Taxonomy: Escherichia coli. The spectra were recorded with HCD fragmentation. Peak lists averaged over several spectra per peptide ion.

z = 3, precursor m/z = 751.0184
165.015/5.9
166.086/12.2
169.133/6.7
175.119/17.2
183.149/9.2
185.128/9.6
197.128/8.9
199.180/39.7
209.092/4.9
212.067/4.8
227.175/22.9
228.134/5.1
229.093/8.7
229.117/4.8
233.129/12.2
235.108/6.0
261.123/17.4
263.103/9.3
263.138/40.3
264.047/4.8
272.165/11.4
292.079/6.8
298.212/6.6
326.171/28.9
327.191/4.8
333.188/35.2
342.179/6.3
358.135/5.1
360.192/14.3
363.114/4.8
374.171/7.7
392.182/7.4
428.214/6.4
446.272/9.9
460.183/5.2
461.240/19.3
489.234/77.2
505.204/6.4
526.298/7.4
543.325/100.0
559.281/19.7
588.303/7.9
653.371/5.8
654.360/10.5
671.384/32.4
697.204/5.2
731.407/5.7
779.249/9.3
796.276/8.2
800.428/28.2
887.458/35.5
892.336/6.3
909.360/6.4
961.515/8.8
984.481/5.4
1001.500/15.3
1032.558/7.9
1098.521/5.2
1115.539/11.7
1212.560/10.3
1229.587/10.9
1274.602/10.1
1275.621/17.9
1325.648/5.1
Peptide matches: {"FDGNAC[+57.0215]V[+31.9898]LLNNNSEQPIGTR": 0.99}
Bond coverage: 12 of 19
From protein: Large ribosomal subunit protein uL14 (rplN, P0ADY3)
Species: Escherichia coli
Assignments: y(5) at 543.325, LL-28 internal at 199.180, y(8) at 887.458, y(3) at 333.188, y(6) at 671.384, y(7) at 800.428, LL internal at 227.175, y(1) at 175.119, y(9) at 1001.500, y(10) at 1115.539, y(5)^2+ at 272.165, y(11) at 1229.587, y(6)-17 at 654.360, y(11)-17 at 1212.560, y(4) at 446.272, b(2) at 263.103, NN internal at 229.093, y(5)-17 at 526.298, b(5) at 505.204, LNN internal at 342.179, a(2) at 235.108, y(6)-18 at 653.371, y(9)-17 at 984.481, y(10)-17 at 1098.521, DGNA internal at 358.135, y(12)-17 at 1325.648, LN internal at 228.134, y(6)-18^2+ at 327.191